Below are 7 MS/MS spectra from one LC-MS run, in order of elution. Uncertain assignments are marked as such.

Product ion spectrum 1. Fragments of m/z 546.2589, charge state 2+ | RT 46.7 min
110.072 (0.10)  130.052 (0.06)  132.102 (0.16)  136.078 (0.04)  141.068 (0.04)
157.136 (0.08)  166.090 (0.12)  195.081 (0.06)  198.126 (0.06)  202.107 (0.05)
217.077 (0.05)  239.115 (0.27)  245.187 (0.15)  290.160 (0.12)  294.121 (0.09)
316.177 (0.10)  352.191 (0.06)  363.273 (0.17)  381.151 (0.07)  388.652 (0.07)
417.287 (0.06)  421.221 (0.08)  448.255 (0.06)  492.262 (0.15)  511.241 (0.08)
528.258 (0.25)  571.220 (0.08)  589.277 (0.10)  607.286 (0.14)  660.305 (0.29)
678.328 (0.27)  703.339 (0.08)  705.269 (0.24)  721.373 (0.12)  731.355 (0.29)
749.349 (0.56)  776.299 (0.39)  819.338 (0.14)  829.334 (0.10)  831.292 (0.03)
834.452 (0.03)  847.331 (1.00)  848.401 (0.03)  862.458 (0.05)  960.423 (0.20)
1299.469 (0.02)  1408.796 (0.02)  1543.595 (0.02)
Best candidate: HTLS[Phospho]ADAAIL
Estimated confidence: almost certain, 98%
Close rivals: none close
Mods: phosphorylation on S4 | Explained intensity: 60%
Peaks accounted for: [(132.102, "y1"), (245.187, "y2"), (239.115, "b2"), (705.269, "b6"), (776.299, "b7"), (388.652, "b7++"), (847.331, "b8"), (960.423, "b9"), (421.221, "b4-H3PO4"), (492.262, "b5-H3PO4"), (607.286, "b6-H3PO4"), (678.328, "b7-H3PO4"), (749.349, "b8-H3PO4"), (829.334, "b8-H2O"), (819.338, "a8"), (110.072, "immonium H")]

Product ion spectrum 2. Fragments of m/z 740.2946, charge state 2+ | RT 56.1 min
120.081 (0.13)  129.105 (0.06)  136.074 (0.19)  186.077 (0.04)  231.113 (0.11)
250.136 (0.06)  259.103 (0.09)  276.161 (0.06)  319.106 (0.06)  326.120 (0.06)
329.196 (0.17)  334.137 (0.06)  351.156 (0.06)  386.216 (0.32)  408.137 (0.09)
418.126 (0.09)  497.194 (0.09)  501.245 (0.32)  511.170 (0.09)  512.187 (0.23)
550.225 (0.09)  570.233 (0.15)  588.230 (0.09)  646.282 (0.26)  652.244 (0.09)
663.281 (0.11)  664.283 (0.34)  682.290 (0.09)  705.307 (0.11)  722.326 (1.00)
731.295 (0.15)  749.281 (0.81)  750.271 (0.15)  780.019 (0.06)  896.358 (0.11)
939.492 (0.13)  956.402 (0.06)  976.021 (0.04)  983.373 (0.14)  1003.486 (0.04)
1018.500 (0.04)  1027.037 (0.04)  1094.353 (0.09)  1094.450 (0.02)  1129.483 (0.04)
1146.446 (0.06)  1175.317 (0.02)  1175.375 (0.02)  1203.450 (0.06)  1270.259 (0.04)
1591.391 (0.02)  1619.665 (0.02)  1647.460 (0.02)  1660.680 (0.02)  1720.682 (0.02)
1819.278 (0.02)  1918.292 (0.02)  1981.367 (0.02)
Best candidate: EFGYSFPC[Trioxidation]DGPGR
Estimated confidence: highly likely, 85%
Close rivals: none of these (less likely, 15%)
Mods: trioxidation on C8 | Explained intensity: 41%
Peaks accounted for: [(329.196, "y3"), (386.216, "y4"), (501.245, "y5"), (652.244, "y6"), (749.281, "y7"), (896.358, "y8"), (983.373, "y9"), (1146.446, "y10"), (1203.450, "y11"), (334.137, "b3"), (497.194, "b4"), (731.295, "b6"), (1094.353, "b9"), (259.103, "b2-H2O"), (120.081, "immonium F"), (136.074, "immonium Y")]

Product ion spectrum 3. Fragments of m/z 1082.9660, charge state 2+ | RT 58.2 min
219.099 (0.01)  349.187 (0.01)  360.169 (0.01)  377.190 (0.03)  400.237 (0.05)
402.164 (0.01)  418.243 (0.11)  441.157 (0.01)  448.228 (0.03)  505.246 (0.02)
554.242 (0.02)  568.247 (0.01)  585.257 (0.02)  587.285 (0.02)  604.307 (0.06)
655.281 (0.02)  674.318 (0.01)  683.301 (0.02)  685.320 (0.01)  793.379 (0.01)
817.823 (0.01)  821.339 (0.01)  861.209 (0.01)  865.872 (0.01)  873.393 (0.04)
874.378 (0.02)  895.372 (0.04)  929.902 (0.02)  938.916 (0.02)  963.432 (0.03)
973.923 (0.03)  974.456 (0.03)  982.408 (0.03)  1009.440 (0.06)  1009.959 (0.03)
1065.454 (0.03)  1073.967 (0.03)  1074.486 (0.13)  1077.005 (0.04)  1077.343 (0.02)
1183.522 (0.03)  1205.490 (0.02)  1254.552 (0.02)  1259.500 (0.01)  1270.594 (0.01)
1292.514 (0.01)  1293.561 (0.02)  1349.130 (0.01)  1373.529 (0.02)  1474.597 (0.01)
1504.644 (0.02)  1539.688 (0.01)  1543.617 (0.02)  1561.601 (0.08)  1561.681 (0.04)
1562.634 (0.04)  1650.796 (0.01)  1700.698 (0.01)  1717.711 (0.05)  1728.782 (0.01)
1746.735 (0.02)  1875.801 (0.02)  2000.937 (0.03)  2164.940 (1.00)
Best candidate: VNYAGVSTNNYSPDELEAAE with a sodium ion in place of a proton (+21.982 Da) (unlocalised)
Estimated confidence: highly likely, 90%
Close rivals: none close
Peaks accounted for: [(219.099, "y2"), (441.157, "y4"), (554.242, "y5"), (895.372, "y8"), (982.408, "y9"), (1259.500, "y11"), (1373.529, "y12"), (1474.597, "y13"), (1561.601, "y14"), (1717.711, "y16"), (505.246, "b5"), (604.307, "b6"), (1183.522, "b11"), (1270.594, "b12"), (1875.801, "b17"), (1543.617, "y14-H2O"), (1700.698, "y16-NH3"), (587.285, "b6-NH3"), (674.318, "b7-NH3"), (349.187, "a3"), (1073.967, "prec-H2O++")]

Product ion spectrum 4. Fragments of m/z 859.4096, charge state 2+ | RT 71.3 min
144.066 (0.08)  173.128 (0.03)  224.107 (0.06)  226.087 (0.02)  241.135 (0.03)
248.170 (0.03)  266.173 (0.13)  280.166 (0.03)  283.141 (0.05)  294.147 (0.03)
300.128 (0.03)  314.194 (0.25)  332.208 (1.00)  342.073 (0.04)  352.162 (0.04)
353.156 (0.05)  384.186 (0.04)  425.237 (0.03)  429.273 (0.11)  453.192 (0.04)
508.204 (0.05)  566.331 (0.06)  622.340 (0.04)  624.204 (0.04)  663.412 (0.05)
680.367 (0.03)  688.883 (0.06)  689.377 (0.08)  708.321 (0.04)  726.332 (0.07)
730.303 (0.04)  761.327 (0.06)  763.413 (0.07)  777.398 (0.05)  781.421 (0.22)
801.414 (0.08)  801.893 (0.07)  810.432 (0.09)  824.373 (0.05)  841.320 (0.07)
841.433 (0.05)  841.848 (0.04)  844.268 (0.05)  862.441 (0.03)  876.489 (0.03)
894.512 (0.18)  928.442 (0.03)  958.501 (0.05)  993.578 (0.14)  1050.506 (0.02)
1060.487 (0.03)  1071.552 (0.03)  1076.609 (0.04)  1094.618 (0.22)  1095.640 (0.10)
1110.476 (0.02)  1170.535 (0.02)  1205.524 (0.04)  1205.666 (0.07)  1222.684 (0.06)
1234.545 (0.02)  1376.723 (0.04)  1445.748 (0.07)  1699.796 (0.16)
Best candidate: SSS[Phospho]PGQTVLTNHPSLL
Estimated confidence: more likely than not, 75%
Close rivals: SS[Phospho]SPGQTVLTNHPSLL (less likely, 20%); S[Phospho]SSPGQTVLTNHPSLL (less likely, 5%)
The fragments leave the site open.
Peaks accounted for (first sequence): [(429.273, "y4"), (566.331, "y5"), (680.367, "y6"), (781.421, "y7"), (894.512, "y8"), (993.578, "y9"), (1094.618, "y10"), (1222.684, "y11"), (688.883, "y13++"), (342.073, "b3"), (624.204, "b6"), (763.413, "y7-H2O"), (876.489, "y8-H2O"), (1076.609, "y10-H2O"), (1205.666, "y11-NH3"), (726.332, "b8-H3PO4"), (810.432, "prec-H3PO4++"), (283.141, "int(PGQ)"), (353.156, "int(TNH)"), (384.186, "int(PGQT)")]

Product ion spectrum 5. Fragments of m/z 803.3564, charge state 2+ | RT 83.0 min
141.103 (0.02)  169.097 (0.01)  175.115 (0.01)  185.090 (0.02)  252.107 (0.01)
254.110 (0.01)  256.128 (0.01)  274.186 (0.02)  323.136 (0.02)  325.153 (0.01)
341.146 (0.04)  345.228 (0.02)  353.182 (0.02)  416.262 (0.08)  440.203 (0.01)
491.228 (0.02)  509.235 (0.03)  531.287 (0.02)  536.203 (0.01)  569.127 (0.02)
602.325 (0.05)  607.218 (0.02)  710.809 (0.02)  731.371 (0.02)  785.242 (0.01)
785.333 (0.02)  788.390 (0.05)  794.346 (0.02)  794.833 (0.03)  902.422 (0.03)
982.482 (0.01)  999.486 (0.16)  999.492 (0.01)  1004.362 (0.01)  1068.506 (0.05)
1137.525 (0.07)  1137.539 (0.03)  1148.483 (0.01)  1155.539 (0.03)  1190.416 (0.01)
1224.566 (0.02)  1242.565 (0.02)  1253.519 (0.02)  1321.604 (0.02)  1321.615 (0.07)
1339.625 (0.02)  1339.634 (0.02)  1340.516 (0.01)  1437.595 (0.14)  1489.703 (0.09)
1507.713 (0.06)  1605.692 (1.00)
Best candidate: PAPSSS[Phospho]PNGEADAAVR
Estimated confidence: highly likely, 85%
Close rivals: none of these (less likely, 15%)
Mods: phosphorylation on S6 | Explained intensity: 75%
Peaks accounted for: [(274.186, "y2"), (345.228, "y3"), (416.262, "y4"), (531.287, "y5"), (602.325, "y6"), (731.371, "y7"), (788.390, "y8"), (902.422, "y9"), (999.486, "y10"), (1253.519, "y12"), (1437.595, "y14"), (169.097, "b2"), (353.182, "b4"), (607.218, "b6"), (1004.362, "b10"), (1190.416, "b12"), (1068.506, "y11-H3PO4"), (1148.483, "y11-H2O"), (1155.539, "y12-H3PO4"), (1242.565, "y13-H3PO4"), (1339.625, "y14-H3PO4"), (509.235, "b6-H3PO4"), (141.103, "a2"), (794.346, "prec-H2O++"), (794.833, "prec-NH3++"), (1605.692, "prec"), (256.128, "int(APS)")]

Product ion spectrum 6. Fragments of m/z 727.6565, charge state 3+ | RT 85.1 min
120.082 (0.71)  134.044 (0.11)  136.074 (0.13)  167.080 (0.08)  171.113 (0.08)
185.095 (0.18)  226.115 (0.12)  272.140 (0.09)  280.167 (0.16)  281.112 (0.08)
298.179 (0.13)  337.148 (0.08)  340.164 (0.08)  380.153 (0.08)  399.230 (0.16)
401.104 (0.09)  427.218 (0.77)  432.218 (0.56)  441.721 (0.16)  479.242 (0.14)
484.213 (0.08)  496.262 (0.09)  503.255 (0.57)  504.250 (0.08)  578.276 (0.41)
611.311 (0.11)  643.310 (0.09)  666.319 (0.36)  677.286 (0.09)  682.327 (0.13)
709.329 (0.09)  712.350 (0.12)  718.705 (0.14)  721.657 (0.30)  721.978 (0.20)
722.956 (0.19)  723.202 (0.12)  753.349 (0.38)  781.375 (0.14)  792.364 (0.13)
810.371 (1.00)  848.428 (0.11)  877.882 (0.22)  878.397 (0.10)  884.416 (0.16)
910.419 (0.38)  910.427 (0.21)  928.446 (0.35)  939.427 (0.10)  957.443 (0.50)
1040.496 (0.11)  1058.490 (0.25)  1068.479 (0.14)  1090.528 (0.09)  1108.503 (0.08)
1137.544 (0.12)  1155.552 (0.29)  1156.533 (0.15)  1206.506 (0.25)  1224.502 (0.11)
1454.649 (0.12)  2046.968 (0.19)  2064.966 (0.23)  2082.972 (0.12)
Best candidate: PSLEPSTS[Phospho]FPTFGSYAGNNK
Estimated confidence: highly likely, 95%
Close rivals: none close
Mods: phosphorylation on S8 | Explained intensity: 66%
Peaks accounted for: [(432.218, "y4"), (503.255, "y5"), (666.319, "y6"), (753.349, "y7"), (810.371, "y8"), (957.443, "y9"), (1058.490, "y10"), (1155.552, "y11"), (578.276, "y11++"), (877.882, "y16++"), (185.095, "b2"), (298.179, "b3"), (427.218, "b4"), (611.311, "b6"), (712.350, "b7"), (1224.502, "b11"), (792.364, "y8-H2O"), (939.427, "y9-H2O"), (1040.496, "y10-H2O"), (1137.544, "y11-H2O"), (167.080, "b2-H2O"), (280.167, "b3-H2O"), (781.375, "b8-H3PO4"), (928.446, "b9-H3PO4"), (1206.506, "b11-H2O"), (721.657, "prec-H2O+++"), (721.978, "prec-NH3+++"), (120.082, "immonium F"), (136.074, "immonium Y")]

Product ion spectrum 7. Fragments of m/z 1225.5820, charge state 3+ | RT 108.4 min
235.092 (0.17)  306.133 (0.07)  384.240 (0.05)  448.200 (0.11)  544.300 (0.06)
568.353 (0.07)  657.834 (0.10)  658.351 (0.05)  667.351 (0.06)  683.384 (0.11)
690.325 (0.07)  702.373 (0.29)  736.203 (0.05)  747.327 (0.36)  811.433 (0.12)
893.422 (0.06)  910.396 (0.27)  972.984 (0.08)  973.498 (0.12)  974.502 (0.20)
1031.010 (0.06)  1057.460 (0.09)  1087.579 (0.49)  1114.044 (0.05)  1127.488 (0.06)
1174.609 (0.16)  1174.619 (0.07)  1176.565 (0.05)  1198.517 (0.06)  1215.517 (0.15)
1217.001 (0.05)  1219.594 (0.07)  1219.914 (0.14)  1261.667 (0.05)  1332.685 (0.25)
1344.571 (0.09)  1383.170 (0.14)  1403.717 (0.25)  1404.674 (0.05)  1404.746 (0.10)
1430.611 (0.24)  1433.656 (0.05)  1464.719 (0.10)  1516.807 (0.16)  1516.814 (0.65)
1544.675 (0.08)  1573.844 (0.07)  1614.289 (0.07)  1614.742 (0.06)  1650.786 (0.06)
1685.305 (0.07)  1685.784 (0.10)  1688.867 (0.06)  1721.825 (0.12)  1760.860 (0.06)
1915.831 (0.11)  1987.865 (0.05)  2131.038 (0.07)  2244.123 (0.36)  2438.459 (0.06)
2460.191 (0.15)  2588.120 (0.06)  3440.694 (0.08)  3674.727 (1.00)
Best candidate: RVQLADQYLSSAALGDANADAISQ[Deamidated]GTFYGGGQAAASE
Estimated confidence: more likely than not, 70%
Close rivals: RVQLADQYLSSAALGDANADAISQGTFYGGGQAAASE picked at isotope +1 (less likely, 20%)
A deamidated peptide is hard to tell from a heavier isotope of the unmodified one.
Peaks accounted for (first sequence): [(235.092, "y2"), (306.133, "y3"), (448.200, "y5"), (747.327, "y9"), (910.396, "y10"), (1057.460, "y11"), (1215.517, "y13"), (1344.571, "y14"), (1544.675, "y16"), (1915.831, "y20"), (2588.120, "y28"), (384.240, "b3"), (568.353, "b5"), (683.384, "b6"), (811.433, "b7"), (974.502, "b8"), (1087.579, "b9"), (544.300, "b9++"), (1174.619, "b10"), (1261.667, "b11"), (1332.685, "b12"), (1403.717, "b13"), (702.373, "b13++"), (1516.814, "b14"), (1573.844, "b15"), (1688.867, "b16"), (972.984, "b19++"), (2131.038, "b21"), (2244.123, "b22"), (2460.191, "b24"), (1383.170, "b27++"), (1464.719, "b28++"), (1614.289, "b32++"), (1685.305, "b34++"), (3440.694, "b35"), (1198.517, "y13-NH3"), (657.834, "b12-H2O++"), (1114.044, "b22-NH3++"), (1219.594, "prec-H2O+++"), (1219.914, "prec-NH3+++"), (3674.727, "prec")]

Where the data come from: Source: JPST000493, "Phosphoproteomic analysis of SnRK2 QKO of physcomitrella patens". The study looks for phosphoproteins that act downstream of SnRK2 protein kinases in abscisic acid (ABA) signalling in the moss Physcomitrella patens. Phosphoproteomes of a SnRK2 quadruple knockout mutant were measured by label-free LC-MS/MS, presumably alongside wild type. Sample details: organism: Physcomitrella patens. Protease: trypsin. Measurements were performed with TripleTOF 5600 as the instrument.